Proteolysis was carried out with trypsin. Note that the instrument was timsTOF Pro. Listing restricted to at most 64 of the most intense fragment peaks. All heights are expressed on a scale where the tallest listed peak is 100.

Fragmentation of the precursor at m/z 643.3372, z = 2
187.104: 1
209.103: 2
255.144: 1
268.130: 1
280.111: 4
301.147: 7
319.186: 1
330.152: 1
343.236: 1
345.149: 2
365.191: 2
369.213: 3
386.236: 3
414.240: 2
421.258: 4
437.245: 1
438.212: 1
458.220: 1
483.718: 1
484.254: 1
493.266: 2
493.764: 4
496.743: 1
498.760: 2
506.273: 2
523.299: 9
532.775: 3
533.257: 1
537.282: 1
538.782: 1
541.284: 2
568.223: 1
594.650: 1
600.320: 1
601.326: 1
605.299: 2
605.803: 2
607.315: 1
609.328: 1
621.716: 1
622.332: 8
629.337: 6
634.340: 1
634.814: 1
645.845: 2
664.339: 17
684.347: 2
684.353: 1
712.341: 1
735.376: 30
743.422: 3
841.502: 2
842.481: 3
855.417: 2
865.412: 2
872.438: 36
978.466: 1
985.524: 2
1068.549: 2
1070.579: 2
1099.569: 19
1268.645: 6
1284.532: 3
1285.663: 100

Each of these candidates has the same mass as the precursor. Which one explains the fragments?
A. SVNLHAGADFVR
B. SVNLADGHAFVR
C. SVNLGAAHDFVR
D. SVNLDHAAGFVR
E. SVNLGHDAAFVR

Chosen: A (SVNLHAGADFVR).

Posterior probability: 0.99
Fragment assignments:
prec: 1285.66
y8: 872.44
y7: 735.38
y10: 1099.57
y6: 664.34
b6: 622.33
b3: 301.15
y3: 421.26
y9: 985.52
y8-NH3: 855.42
y9^2: 493.27
b6-NH3: 605.30
b9: 865.41
internal-NLH: 365.19
internal-HA: 209.10
b4: 414.24
y10-H2O^2: 541.28
prec-NH3^2: 634.81
y5: 607.32
y9-H2O^2: 484.25
prec-H2O^2: 634.34
b2: 187.10